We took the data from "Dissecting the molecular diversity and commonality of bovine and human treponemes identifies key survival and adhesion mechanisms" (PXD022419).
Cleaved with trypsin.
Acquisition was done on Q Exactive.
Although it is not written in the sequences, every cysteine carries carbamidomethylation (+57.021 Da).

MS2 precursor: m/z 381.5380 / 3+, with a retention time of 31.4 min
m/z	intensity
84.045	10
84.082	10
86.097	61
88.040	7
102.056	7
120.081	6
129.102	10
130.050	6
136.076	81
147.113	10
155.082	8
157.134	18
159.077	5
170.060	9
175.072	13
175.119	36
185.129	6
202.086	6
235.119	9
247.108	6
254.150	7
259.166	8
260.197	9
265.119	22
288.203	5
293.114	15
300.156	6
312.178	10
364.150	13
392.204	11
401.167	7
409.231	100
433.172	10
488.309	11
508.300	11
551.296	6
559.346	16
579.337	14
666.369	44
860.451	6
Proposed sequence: YEALSAVPHR
Estimated confidence: very strong, 99%
Matched intensity: 72%; Bond coverage: 8 of 9; From protein: Pyridoxal phosphate homeostasis protein (FUT82_16385, A0A0B7GYT0); Order not fixed by the main ion series: Y1-E2
Fragment ions: 84.045 E-H2O immonium | 86.097 L/I immonium | 102.056 E immonium | 136.076 Y immonium | 157.134 int. AL-CO | 159.077 int. SA | 175.119 y1 | 185.129 int. AL | 235.119 int. PH | 265.119 a2 | 293.114 b2 | 312.178 y2 | 364.150 b3 | 392.204 y3-NH3 | 409.231 y3 | 508.300 y4 | 579.337 y5 | 666.369 y6